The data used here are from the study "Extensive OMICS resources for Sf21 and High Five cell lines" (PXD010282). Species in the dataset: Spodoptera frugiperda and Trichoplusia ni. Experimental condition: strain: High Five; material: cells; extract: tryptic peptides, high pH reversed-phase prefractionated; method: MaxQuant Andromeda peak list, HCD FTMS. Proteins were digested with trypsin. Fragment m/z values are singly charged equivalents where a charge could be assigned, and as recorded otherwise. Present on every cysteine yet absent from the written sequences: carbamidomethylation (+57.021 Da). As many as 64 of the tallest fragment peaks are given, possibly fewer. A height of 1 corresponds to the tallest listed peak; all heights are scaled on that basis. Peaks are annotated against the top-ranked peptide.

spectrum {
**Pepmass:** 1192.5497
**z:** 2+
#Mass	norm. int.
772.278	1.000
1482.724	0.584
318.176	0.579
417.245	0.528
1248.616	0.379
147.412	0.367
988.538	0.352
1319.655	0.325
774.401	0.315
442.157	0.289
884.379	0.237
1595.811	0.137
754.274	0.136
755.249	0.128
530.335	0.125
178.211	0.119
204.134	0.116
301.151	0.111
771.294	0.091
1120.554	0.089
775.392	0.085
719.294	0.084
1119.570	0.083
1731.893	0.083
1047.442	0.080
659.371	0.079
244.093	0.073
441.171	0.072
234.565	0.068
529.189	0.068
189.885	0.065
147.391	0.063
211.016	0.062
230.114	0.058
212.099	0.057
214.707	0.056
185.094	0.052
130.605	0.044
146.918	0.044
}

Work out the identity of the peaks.
204.134,y2
212.099,b2-18
230.114,b2
244.093,int NE
301.151,y3-17
318.176,y3
417.245,y4
441.171,b4-18
442.157,b4-17
529.189,b5-17
530.335,y5
659.371,y6
771.294,b7-18
772.278,b7-17
774.401,y7
884.379,b8-18
988.538,y9
1047.442,b9-18
1119.570,y10
1248.616,y11
1319.655,y12
1482.724,y13
1595.811,y14

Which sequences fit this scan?
QTNDSNELYAEMTIDEIVNGK, firm

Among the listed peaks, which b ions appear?
b2.